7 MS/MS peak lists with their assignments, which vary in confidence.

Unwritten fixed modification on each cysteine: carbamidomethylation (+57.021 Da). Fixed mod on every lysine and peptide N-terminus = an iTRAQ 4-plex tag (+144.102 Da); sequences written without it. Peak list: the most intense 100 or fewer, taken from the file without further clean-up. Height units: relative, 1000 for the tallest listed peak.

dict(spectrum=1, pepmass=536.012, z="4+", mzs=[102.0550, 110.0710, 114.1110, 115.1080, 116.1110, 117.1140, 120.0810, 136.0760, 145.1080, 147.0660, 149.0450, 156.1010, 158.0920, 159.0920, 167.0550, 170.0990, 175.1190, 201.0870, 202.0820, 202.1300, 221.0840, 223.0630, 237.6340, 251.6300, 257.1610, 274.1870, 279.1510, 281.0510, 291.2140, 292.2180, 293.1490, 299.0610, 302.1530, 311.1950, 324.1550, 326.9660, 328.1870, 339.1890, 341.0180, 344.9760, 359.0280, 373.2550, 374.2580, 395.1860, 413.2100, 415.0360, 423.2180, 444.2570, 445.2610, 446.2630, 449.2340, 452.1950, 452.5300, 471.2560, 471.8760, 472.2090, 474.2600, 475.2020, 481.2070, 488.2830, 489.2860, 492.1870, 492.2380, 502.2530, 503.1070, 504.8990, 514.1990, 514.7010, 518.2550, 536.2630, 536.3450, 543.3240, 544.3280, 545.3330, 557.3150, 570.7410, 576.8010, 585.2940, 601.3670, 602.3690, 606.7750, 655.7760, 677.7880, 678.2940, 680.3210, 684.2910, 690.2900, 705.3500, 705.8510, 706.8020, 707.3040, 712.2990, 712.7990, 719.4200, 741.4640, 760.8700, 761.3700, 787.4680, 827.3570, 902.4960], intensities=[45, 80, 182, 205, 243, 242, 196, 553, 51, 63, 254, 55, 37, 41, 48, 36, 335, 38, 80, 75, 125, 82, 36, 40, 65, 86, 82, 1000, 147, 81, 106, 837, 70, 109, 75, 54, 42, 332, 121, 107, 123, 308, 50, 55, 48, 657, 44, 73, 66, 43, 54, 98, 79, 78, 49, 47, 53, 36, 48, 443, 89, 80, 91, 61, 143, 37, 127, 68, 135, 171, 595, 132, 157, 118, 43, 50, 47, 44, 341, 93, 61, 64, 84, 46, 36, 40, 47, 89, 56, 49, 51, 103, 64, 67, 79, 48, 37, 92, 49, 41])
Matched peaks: 175.1190 = y1 | 274.1870 = y2 | 373.2550 = y3 | 488.2830 = y4 | 601.3670 = y5 | 787.4680 = y7 | 902.4960 = y8 | 705.3500 = y13++ | 202.1300 = b1 | 339.1890 = b2 | 170.0990 = b2++ | 502.2530 = b3 | 251.6300 = b3++ | 302.1530 = b4++ | 395.1860 = b6++ | 514.1990 = b8++ | 570.7410 = b9++ | 677.7880 = b11++ | 158.0920 = y1-NH3 | 257.1610 = y2-NH3 | 471.2560 = y4-NH3 | 760.8700 = y14-H2O++ | 585.2940 = b4-H2O | 293.1490 = b4-H2O++ | 712.2990 = b12-H2O++ | 311.1950 = a2 | 474.2600 = a3 | 328.1870 = internal-LVD | 102.0550 = E immonium | 110.0710 = H immonium | 136.0760 = Y immonium | 145.1080 = tag ion | 114.1110 = reporter ion | 115.1080 = reporter ion | 116.1110 = reporter ion | 117.1140 = reporter ion | 374.2580 = y3 isotope | 489.2860 = y4 isotope | 514.7010 = b8++ isotope | 602.3690 = y5 isotope | 678.2940 = b11++ isotope | 705.8510 = y13++ isotope | 712.7990 = b12-H2O++ isotope | 761.3700 = y14-H2O++ isotope
First choice: GHYTEGAELVDSVLDVVR plus a calcium ion in place of two protons (+37.947 Da), site not determined (confidence 90%)

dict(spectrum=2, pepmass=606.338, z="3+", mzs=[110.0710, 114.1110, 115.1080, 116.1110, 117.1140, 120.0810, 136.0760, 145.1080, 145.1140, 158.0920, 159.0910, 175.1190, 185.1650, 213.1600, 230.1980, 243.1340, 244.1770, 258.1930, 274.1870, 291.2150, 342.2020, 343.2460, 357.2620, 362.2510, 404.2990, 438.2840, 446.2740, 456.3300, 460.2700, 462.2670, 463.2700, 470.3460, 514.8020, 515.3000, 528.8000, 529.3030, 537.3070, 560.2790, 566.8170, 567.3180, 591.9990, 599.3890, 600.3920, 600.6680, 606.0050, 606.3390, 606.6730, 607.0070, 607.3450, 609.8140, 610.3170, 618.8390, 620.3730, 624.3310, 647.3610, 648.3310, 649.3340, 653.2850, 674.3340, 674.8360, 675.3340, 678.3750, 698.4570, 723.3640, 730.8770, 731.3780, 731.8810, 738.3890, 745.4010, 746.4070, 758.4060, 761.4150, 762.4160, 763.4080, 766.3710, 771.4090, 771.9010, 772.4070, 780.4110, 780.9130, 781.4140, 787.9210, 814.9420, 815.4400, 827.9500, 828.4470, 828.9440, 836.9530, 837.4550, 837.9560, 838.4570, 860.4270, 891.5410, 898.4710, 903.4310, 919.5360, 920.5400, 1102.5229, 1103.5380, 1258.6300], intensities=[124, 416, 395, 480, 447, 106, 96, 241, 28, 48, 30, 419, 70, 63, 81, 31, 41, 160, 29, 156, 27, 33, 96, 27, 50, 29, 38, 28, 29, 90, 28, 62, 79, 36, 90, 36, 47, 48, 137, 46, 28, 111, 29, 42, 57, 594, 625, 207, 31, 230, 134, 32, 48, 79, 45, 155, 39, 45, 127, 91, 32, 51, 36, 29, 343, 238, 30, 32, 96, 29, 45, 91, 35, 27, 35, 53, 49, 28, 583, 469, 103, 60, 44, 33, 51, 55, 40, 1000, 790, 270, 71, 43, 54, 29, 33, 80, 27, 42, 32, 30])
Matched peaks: -
First choice: unidentified

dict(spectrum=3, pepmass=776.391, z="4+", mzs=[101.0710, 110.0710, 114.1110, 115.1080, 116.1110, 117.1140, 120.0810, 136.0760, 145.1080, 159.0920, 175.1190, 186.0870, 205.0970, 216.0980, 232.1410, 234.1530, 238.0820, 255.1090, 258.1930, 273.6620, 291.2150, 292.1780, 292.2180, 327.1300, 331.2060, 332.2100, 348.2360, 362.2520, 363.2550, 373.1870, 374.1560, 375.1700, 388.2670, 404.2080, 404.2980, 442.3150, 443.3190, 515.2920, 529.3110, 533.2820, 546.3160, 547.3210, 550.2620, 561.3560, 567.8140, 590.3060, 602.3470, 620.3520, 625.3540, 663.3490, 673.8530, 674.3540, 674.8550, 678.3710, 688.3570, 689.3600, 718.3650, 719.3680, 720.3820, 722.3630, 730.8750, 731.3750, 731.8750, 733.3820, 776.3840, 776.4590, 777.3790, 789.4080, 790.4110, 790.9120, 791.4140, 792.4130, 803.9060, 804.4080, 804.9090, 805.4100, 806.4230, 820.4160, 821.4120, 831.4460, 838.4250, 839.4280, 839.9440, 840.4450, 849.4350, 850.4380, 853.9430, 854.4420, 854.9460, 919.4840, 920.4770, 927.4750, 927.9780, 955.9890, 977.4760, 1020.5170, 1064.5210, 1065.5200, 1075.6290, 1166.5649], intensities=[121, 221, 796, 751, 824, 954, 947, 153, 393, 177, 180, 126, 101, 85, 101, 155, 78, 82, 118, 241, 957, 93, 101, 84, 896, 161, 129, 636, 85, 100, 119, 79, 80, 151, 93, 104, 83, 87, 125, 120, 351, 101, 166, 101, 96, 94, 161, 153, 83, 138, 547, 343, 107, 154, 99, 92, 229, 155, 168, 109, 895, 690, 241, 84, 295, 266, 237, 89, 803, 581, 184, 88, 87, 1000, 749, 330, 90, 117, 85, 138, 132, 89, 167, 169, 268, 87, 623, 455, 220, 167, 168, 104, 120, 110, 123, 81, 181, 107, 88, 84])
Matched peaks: 291.2150 = y1 | 362.2520 = y2 | 678.3710 = y4 | 849.4350 = y6 | 920.4770 = y7 | 1064.5210 = y9 | 838.4250 = y21+++ | 232.1410 = b1 | 533.2820 = b4 | 590.3060 = b5 | 718.3650 = b6 | 831.4460 = b7 | 567.8140 = b9++ | 673.8530 = b11++ | 730.8750 = b12++ | 804.4080 = b13++ | 853.9430 = b14++ | 927.4750 = b15++ | 955.9890 = b16++ | 546.3160 = y3-H2O | 722.3630 = b12-NH3++ | 186.0870 = internal-GQ | 205.0970 = internal-FG | 216.0980 = internal-QS | 327.1300 = internal-PDN | 101.0710 = Q immonium | 120.0810 = F immonium | 159.0920 = W immonium | 145.1080 = tag ion | 114.1110 = reporter ion | 115.1080 = reporter ion | 116.1110 = reporter ion | 117.1140 = reporter ion | 292.2180 = y1 isotope | 363.2550 = y2 isotope | 547.3210 = y3-H2O isotope | 674.3540 = b11++ isotope | 674.8550 = b11++ 2nd isotope | 719.3680 = b6 isotope | 731.3750 = b12++ isotope | 731.8750 = b12++ 2nd isotope | 804.9090 = b13++ isotope | 805.4100 = b13++ 2nd isotope | 850.4380 = y6 isotope | 854.4420 = b14++ isotope | 854.9460 = b14++ 2nd isotope | 927.9780 = b15++ isotope | 1065.5200 = y9 isotope
First choice: SGPFGQIFRPDNFVFGQSGAGNNW[Oxidation]AK (confidence 90%)

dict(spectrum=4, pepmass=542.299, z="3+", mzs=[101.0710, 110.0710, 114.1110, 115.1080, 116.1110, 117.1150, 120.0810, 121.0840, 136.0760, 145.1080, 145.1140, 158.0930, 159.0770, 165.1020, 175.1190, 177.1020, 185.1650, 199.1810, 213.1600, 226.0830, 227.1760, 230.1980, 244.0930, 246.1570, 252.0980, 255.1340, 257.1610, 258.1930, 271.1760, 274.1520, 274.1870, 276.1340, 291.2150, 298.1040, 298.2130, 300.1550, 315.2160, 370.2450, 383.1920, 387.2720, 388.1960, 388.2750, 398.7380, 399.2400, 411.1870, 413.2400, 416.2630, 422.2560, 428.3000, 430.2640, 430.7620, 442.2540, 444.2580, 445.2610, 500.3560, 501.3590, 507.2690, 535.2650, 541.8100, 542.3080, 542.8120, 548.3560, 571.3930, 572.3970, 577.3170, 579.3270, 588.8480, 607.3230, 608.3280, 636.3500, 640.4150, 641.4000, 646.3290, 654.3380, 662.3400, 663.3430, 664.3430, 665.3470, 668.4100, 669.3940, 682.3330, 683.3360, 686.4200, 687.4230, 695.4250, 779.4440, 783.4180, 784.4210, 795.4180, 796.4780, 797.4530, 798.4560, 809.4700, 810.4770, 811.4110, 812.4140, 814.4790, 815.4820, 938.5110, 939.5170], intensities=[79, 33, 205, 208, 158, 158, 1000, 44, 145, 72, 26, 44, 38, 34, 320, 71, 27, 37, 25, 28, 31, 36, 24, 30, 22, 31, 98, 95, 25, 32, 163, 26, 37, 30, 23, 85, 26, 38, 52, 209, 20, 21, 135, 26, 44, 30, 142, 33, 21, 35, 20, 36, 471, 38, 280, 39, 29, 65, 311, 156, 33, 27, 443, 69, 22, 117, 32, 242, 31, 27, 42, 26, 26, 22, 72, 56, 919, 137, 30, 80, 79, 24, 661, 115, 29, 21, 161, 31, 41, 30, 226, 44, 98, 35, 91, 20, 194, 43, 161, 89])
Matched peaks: 175.1190 = y1 | 274.1870 = y2 | 387.2720 = y3 | 500.3560 = y4 | 571.3930 = y5 | 686.4200 = y6 | 814.4790 = y7 | 258.1930 = b1 | 315.2160 = b2 | 444.2580 = b3 | 607.3230 = b4 | 664.3430 = b5 | 811.4110 = b6 | 158.0930 = y1-NH3 | 257.1610 = y2-NH3 | 370.2450 = y3-NH3 | 669.3940 = y6-NH3 | 797.4530 = y7-NH3 | 646.3290 = b5-H2O | 230.1980 = a1 | 416.2630 = a3 | 579.3270 = a4 | 636.3500 = a5 | 783.4180 = a6 | 185.1650 = internal-LV-CO | 199.1810 = internal-IL-CO | 213.1600 = internal-LV | 227.1760 = internal-IL | 244.0930 = internal-QN[Deamidated] | 276.1340 = internal-FQ | 298.2130 = internal-AIL | 300.1550 = internal-N[Deamidated]AI | 413.2400 = internal-N[Deamidated]AIL | 101.0710 = Q immonium | 120.0810 = F immonium | 136.0760 = Y immonium | 145.1080 = tag ion | 114.1110 = reporter ion | 115.1080 = reporter ion | 116.1110 = reporter ion | 117.1150 = reporter ion | 121.0840 = F immonium isotope | 388.2750 = y3 isotope | 445.2610 = b3 isotope | 501.3590 = y4 isotope | 572.3970 = y5 isotope | 608.3280 = b4 isotope | 665.3470 = b5 isotope | 687.4230 = y6 isotope | 784.4210 = a6 isotope | 798.4560 = y7-NH3 isotope | 812.4140 = b6 isotope | 815.4820 = y7 isotope
First choice: LGEYGFQN[Deamidated]AILVR (confidence 50%); or LGEYGFQN[Deamidated]ALIVR (confidence 50%)

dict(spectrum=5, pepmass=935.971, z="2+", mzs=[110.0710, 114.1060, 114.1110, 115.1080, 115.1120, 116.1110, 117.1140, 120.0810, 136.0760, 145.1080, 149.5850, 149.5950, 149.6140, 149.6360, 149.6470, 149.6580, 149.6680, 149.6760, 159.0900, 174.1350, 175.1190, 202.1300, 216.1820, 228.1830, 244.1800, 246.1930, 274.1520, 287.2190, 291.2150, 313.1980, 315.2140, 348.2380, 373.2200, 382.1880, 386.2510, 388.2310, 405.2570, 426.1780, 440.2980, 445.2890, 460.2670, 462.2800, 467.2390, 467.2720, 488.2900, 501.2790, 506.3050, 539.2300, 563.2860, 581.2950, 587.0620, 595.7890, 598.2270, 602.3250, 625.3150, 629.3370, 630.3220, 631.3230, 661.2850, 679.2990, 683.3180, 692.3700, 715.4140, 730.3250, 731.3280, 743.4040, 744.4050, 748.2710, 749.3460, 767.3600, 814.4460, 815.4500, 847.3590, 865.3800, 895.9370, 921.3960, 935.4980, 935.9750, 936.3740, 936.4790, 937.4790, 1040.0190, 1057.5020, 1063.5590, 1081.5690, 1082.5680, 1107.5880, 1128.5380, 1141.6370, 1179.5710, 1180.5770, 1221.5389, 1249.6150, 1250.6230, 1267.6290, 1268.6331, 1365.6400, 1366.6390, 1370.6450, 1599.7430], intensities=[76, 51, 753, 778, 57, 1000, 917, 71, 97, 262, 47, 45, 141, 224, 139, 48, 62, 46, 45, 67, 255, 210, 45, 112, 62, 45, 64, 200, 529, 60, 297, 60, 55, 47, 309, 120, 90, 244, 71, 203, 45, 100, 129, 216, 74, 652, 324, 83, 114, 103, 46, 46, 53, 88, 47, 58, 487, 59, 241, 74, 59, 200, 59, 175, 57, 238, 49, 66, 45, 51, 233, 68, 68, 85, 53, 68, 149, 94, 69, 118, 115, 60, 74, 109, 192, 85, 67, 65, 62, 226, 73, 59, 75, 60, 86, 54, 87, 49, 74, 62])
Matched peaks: 291.2150 = y1 | 405.2570 = y2 | 506.3050 = y3 | 692.3700 = y5 | 1057.5020 = y8 | 1128.5380 = y9 | 1370.6450 = y11 | 202.1300 = b1 | 315.2140 = b2 | 386.2510 = b3 | 501.2790 = b4 | 630.3220 = b5 | 743.4040 = b6 | 814.4460 = b7 | 1179.5710 = b10 | 1365.6400 = b12 | 388.2310 = y2-NH3 | 488.2900 = y3-H2O | 174.1350 = a1 | 287.2190 = a2 | 602.3250 = a5 | 715.4140 = a6 | 935.9750 = prec++ | 145.1080 = tag ion | 114.1060 = reporter ion | 114.1110 = reporter ion | 115.1080 = reporter ion | 115.1120 = reporter ion | 116.1110 = reporter ion | 117.1140 = reporter ion | 631.3230 = b5 isotope | 744.4050 = b6 isotope | 815.4500 = b7 isotope | 936.4790 = prec++ isotope | 1180.5770 = b10 isotope | 1366.6390 = b12 isotope
First choice: GLADELALVDADTNK with a calcium ion in place of two protons (+37.947 Da); the site is not settled (confidence 90%)

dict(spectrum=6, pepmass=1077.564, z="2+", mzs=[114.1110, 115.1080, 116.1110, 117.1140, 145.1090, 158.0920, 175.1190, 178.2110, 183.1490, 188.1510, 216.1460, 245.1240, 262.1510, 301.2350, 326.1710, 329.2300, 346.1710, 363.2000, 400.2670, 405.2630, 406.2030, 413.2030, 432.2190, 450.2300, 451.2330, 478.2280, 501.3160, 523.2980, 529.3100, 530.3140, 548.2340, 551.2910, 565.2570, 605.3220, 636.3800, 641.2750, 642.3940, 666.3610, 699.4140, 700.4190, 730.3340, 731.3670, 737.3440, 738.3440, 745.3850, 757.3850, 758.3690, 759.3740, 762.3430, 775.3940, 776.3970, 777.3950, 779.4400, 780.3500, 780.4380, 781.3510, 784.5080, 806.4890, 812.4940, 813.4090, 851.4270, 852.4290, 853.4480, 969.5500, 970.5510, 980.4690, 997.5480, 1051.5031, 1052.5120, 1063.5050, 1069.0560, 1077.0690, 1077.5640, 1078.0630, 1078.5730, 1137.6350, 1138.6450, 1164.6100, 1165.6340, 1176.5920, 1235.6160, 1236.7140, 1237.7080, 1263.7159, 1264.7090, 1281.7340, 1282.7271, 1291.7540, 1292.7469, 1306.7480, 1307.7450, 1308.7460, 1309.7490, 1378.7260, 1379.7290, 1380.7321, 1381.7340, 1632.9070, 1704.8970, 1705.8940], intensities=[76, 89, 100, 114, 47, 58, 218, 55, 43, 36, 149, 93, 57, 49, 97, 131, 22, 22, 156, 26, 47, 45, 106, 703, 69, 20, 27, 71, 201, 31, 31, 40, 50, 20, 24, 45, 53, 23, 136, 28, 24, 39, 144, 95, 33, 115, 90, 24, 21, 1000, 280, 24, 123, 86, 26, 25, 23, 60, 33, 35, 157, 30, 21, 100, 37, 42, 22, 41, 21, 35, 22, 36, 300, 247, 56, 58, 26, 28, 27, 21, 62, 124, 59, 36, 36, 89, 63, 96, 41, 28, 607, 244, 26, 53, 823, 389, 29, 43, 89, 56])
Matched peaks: -
First choice: no confident match

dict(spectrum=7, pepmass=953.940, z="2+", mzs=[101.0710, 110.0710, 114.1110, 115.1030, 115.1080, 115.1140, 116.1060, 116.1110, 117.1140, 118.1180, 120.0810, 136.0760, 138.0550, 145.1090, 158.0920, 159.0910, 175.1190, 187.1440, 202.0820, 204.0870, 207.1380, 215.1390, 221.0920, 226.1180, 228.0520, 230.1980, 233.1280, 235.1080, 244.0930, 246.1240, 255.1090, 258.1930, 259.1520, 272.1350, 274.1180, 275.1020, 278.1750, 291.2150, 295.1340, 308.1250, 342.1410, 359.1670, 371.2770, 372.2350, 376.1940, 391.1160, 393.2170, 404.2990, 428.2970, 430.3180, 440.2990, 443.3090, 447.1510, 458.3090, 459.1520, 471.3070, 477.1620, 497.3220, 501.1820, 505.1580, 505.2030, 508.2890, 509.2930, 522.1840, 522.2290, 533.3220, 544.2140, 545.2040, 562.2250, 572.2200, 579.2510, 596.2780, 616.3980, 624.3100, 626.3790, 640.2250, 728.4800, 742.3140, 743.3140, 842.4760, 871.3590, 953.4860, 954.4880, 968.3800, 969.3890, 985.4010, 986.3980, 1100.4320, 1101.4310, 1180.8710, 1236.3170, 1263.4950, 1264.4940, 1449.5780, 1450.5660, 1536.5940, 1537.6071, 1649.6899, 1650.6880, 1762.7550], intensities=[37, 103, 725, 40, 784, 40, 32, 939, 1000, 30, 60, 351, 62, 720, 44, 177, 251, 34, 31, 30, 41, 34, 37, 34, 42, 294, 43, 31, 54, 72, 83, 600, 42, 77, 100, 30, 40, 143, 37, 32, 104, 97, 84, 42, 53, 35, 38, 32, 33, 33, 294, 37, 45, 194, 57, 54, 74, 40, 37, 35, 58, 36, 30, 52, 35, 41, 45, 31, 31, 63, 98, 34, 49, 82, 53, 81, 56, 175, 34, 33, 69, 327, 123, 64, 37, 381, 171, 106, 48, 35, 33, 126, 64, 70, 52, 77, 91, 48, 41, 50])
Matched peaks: -
First choice: unassigned

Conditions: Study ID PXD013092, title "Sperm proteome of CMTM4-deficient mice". Source organism: Mus musculus. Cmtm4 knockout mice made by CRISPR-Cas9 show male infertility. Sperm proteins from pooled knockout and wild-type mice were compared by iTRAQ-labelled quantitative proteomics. Sample details: material: sperm; itraq mix: Cmtm4 knockout and wild type. Cleavage enzyme: trypsin. The instrument in this experiment was Q Exactive.